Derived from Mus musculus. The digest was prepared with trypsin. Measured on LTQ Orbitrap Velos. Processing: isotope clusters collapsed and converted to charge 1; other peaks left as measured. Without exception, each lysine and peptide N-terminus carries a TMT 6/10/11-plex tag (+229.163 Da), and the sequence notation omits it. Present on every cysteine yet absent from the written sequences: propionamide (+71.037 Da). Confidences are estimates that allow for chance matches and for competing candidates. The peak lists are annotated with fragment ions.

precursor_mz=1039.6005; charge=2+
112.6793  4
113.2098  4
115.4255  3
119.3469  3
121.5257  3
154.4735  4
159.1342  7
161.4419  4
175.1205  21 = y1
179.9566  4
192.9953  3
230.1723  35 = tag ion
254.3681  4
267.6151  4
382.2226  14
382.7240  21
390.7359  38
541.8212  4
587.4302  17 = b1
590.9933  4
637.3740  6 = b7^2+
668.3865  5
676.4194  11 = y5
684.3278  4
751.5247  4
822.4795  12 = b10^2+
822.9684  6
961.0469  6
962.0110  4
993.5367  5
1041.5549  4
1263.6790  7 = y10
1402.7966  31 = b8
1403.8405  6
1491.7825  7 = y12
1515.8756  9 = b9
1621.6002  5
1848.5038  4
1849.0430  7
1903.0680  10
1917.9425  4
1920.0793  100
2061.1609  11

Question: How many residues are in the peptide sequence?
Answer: Peptide length = 13 residues.

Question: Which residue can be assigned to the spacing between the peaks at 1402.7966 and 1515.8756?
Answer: Gap 113.0790: leucine or isoleucine (L/I), residue mass 113.0841.

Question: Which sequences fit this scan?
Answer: KVESLEEEIQFLR
Reliability: secure, 99%
Could also be: nothing close

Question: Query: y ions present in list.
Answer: y1, y5, y10 and y12.

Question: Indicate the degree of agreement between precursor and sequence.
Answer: The calculated m/z comes out at 1039.5985, for an error of +1.9 ppm.

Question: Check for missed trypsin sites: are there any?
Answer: 1; cleavage was missed after K1.